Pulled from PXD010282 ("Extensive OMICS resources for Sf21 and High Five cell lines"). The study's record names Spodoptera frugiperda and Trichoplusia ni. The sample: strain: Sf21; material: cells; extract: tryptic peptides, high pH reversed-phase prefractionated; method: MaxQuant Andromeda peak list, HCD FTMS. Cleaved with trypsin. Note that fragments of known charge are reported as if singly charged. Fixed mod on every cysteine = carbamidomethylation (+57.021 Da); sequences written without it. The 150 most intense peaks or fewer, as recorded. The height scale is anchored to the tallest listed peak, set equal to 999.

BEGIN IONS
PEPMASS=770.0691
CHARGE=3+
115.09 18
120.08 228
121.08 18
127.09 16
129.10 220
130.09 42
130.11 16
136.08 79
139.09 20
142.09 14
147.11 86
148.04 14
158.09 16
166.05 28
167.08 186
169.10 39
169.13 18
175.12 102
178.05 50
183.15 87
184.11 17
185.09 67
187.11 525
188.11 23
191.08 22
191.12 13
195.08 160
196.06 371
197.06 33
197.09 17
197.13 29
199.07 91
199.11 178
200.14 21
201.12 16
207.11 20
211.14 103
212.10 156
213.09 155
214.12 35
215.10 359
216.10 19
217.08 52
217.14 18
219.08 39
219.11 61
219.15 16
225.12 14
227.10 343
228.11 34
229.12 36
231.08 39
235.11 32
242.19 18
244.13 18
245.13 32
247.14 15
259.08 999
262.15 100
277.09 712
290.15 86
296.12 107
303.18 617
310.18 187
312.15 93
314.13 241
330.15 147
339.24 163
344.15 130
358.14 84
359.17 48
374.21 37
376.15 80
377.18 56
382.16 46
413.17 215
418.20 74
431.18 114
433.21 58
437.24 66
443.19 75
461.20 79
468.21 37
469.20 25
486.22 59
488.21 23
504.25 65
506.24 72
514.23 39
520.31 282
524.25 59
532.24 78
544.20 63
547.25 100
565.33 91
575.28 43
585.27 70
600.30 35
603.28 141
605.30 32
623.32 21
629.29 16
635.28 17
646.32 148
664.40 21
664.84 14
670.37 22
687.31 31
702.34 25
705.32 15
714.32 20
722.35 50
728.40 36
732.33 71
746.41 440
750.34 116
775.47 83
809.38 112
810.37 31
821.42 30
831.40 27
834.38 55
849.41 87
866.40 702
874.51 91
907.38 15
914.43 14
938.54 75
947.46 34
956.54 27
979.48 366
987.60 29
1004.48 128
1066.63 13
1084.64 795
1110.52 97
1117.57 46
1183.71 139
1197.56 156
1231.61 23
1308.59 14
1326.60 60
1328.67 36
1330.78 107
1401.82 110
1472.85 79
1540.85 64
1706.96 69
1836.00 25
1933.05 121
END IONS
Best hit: EM[+15.9949]VPESFAAFVPLKPEPIYK
Confidence in the match: 99%
Formula: C110H166N22O30S
Explained intensity: 43%
Backbone bonds with an ion: 15 of 19
Precursor neutral mass: 2307.185 Da
Labelled peaks: 147.11 is y1; 310.18 is y2; 520.31 is y4; 746.41 is y6; 874.51 is y7; 987.60 is y8; 1084.64 is y9; 1183.71 is y10; 1330.78 is y11; 1401.82 is y12; 1472.85 is y13; 1706.96 is y15; 1836.00 is y16; 1933.05 is y17; 277.09 is b2; 376.15 is b3; 907.38 is b8; 129.10 is y1-H2O; 130.09 is y1-NH3; 728.40 is y6-H2O; 1066.63 is y9-H2O; 213.09 is b2-CH4SO; 259.08 is b2-H2O; 312.15 is b3-CH4SO; 358.14 is b3-H2O; 914.43 is b9-CH4SO; 821.42 is b15-H2O^2; 290.15 is internal FAA; 296.12 is internal PES-H2O; 314.13 is internal PES; 339.24 is internal PLK; 374.21 is internal PIY; 377.18 is internal SFAA; 437.24 is internal PEPI; 461.20 is internal PESF; 532.24 is internal PESFA; 565.33 is internal PLKPE; 600.30 is internal PEPIY; 603.28 is internal PESFAA; 120.08 is immonium F; 136.08 is immonium Y; 121.08 is immonium F M+1; 130.11 is y1-H2O M+1